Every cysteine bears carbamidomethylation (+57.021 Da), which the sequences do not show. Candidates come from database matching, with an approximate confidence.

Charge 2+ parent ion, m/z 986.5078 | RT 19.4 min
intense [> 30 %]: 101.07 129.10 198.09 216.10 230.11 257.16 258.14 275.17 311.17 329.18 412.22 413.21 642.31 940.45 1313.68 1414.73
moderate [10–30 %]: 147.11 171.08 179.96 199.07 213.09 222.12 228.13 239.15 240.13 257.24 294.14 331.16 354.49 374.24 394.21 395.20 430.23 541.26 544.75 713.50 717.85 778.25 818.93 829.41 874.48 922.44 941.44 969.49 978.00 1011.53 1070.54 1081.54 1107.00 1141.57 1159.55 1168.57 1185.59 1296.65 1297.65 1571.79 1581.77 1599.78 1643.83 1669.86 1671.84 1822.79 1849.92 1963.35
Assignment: QSLTQTPGREPSTSQVQK
Estimated probability: 99%
Could also be: none
PTMs: none
Monoisotopic mass: 1971.0021 Da
Error: -0.5 ppm
Matched intensity: 54%
Bond coverage: 8 of 17
Matched peaks: 147.11 (y1); 275.17 (y2); 374.24 (y3); 1313.68 (y12); 1414.73 (y13); 1643.83 (y15); 216.10 (b2); 329.18 (b3); 430.23 (b4); 129.10 (y1-H2O); 257.16 (y2-H2O); 258.14 (y2-NH3); 1296.65 (y12-NH3); 198.09 (b2-H2O); 199.07 (b2-NH3); 311.17 (b3-H2O); 412.22 (b4-H2O); 541.26 (b5-NH3); 642.31 (b6-NH3); 101.07 (a1); 978.00 (parent-NH3++); 228.13 (int. QV); 230.11 (int. TQ); 331.16 (int. TQT); 1297.65 (y12-NH3 M+1)

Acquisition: Sample conditions: run type: standard. MS/MS fragmentation: HCD. Sample: chemically synthesised peptides.